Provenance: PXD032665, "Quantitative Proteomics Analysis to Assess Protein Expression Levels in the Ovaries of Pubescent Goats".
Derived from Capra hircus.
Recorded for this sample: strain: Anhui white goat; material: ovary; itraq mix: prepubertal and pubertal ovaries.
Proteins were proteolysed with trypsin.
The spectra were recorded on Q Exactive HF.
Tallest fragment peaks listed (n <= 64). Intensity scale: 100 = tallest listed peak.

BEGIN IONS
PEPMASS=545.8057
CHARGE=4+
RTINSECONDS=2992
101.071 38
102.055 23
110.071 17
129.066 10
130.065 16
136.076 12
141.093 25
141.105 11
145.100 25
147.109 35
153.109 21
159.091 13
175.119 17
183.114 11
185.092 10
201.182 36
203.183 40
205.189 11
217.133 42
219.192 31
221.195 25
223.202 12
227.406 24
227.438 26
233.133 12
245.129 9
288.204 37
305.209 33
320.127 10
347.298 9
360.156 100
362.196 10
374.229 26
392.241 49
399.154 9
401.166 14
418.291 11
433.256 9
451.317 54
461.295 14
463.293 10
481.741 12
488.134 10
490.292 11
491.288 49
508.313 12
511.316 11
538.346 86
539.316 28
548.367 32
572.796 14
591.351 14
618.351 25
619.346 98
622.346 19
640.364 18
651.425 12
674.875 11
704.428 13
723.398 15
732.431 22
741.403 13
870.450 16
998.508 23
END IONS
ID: (itraq8)-SFTTEQVTAM(ox)LLSK(itraq8)
Posterior probability: 0.99
Calculated mass: 2179.2020 Da
Intensity explained: 28%
Bond coverage: 9 of 13
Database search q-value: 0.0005
Neutral mass: 2179.194 Da
Annotated peaks: 538.346 y(2) | 451.317 y(1) | 392.241 b(1) | 101.071 immonium Q | 539.316 b(2) | 102.055 immonium E | 998.508 b(6) | 622.346 b(3)-H2O | 640.364 b(3) | 870.450 b(5) | 723.398 b(4)-H2O | 741.403 b(4) | 651.425 y(3) | 511.316 a(2) | 320.127 int(TAM(ox))